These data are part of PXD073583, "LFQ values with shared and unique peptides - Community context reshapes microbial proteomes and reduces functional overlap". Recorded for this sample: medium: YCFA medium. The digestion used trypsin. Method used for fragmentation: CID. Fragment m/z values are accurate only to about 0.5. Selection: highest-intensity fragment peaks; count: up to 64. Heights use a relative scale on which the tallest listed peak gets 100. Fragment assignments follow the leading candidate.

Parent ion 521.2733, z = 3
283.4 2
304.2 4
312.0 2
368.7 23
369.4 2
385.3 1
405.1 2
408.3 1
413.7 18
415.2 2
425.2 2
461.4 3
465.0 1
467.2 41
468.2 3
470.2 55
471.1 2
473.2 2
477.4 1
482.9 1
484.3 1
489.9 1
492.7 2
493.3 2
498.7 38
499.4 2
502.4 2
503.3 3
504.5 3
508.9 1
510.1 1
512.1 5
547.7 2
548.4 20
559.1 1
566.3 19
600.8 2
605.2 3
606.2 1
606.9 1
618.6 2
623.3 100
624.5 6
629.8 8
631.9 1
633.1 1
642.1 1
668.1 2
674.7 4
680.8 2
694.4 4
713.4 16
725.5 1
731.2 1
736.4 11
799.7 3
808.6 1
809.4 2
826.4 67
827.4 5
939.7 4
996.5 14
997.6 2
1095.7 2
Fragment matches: 304.2 -> y2 | 467.2 -> y3 | 566.3 -> y4 | 623.3 -> y5 | 736.4 -> y6 | 368.7 -> y6++ | 713.4 -> b7 | 826.4 -> b8 | 413.7 -> b8++ | 470.2 -> b9++ | 996.5 -> b10 | 498.7 -> b10++ | 1095.7 -> b11 | 629.8 -> b12++ | 694.4 -> b13++ | 809.4 -> b8-NH3 | 548.4 -> b11++ or y4-H2O | 468.2 -> y3 iso1 | 624.5 -> y5 iso1 | 827.4 -> b8 iso1 | 997.6 -> b10 iso1
Suggested sequence: NPAMLDALIGVYER 0.99
PTMs: none
Elemental formula: C69H112N18O21S
Precursor error: +0.7 ppm
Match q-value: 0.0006
Protein's organism: Butyrivibrio fibrisolvens